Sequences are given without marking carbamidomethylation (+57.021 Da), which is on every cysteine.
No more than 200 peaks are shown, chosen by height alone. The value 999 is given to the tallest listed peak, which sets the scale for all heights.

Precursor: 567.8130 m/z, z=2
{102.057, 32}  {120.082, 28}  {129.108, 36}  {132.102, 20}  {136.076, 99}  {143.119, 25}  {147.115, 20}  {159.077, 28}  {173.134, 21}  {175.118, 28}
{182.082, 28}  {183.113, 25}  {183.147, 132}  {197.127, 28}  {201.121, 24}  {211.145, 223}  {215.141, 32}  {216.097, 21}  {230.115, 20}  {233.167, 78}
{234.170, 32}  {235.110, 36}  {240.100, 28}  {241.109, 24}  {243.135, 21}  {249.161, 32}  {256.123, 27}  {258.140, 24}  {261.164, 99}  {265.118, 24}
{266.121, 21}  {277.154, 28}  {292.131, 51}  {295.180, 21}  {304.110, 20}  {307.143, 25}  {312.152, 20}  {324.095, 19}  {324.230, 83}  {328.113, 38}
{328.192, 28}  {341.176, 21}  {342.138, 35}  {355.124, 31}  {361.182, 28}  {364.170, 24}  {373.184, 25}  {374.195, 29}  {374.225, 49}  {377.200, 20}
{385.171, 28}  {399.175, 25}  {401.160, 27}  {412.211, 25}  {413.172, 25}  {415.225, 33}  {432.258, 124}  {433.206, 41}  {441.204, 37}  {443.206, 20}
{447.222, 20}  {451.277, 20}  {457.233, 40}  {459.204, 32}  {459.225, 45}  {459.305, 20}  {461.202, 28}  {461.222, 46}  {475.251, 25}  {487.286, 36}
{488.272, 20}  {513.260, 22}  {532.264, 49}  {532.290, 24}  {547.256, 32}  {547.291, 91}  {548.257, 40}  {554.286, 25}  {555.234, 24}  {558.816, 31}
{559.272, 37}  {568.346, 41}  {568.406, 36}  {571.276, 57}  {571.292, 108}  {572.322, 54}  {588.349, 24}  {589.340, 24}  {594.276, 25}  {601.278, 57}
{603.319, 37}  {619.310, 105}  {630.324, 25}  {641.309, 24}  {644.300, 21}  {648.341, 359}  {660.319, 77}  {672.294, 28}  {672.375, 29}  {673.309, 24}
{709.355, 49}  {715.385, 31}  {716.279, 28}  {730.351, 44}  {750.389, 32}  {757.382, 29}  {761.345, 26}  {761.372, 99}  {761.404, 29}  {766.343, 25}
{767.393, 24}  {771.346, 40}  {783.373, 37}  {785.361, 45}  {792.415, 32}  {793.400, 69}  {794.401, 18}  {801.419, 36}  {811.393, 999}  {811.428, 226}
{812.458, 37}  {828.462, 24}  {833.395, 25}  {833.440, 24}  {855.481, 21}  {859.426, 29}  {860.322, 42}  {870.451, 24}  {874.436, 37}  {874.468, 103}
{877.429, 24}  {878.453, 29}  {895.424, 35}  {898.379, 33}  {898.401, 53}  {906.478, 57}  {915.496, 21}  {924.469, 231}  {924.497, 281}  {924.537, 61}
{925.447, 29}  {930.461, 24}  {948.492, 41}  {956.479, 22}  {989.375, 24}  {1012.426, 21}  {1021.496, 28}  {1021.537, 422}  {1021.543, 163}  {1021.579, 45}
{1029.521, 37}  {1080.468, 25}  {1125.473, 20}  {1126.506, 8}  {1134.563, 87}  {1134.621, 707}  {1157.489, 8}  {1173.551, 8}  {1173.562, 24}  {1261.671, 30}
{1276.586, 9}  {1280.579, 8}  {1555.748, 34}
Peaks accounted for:
y(1) +R 175.118
y(4) +SVA 432.258
y(5) +D 547.291
y(6) +T 648.341
y(7) +Y 811.393
y(8) +I 924.469
y(9) +P 1021.537
b(2) +LP 211.145
b(3) +I 324.230
b(4) +Y 487.286
b(5) +T 588.349
y(3)-NH3 328.192
y(4)-NH3 415.225
y(6)-H2O 630.324
y(7)-H2O 793.400
y(8)-H2O 906.478
a(2) 183.147
precursor-H2O++ 558.816
precursor 1134.621
Imm-Y 136.076
y(7)-H2O iso1 794.401
Best hit: LPIYTDSVAR
How sure: near certain, 99%
Alternatives: none in contention
Matched intensity: 42%
Backbone bonds with an ion: 7 of 9
Order not fixed by the main ion series: S7-A9

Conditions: The material is from Strongyloides stercoralis. Experimental condition: material: infective third-stage larvae (iL3); time: 3 days agar plate culture; extract: RapiGest SF in TEAB lysate, tryptic digest. Protease for the digest: trypsin. Analysis was carried out on TripleTOF 5600.